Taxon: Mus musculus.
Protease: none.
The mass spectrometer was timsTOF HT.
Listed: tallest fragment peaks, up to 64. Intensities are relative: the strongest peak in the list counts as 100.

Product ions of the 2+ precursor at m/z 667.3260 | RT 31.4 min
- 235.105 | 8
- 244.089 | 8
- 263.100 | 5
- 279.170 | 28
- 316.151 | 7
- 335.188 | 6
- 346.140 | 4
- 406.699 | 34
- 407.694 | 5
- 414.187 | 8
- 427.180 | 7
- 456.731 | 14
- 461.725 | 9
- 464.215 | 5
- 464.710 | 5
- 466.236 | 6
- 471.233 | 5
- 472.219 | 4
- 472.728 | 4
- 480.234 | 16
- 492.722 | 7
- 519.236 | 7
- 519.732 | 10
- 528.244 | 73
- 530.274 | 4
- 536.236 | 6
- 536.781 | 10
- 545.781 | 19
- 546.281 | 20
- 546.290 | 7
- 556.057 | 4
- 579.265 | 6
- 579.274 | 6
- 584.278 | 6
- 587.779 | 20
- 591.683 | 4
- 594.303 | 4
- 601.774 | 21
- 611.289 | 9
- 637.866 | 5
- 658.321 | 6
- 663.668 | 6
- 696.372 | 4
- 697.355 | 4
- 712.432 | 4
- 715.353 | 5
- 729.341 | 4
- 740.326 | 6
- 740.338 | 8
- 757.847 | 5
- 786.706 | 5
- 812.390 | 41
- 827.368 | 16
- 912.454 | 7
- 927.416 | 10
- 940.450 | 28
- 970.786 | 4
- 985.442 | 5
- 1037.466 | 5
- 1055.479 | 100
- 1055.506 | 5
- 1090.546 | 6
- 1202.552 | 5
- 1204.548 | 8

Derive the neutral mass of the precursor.
Multiplying (m/z − 1.00728) by 2 gives a neutral mass of 1332.637 Da.

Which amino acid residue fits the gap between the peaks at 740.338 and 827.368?
The spacing comes out at 87.030. That corresponds to serine (S), residue mass 87.032.

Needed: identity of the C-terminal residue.
The residue is leucine or isoleucine (L/I).

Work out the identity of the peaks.
279.170 = y_2+, 594.303 = y_5+, 1090.546 = y_9+, 545.781 = y_9++, 244.089 = b_3+, 611.289 = b_6+, 740.338 = b_7+, 827.368 = b_8+, 414.187 = b_8++, 940.450 = b_9+, 1055.479 = b_10+, 528.244 = b_10++, 1202.552 = b_11+, 601.774 = b_11++, 536.781 = y_9-H2O++, 461.725 = b_9-H2O++, 1037.466 = b_10-H2O+, 519.236 = b_10-H2O++, 519.732 = b_10-NH3++, 912.454 = a_9+, 658.321 = parent-H2O++, 316.151 = internal SLD, 584.278 = internal PNRES, 546.281 = y_9++ M+1

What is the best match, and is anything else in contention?
1) AGDPNRESLDFL: 99%

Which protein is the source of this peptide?
Islet amyloid polypeptide (Iapp, P12968), residues 80 to 91.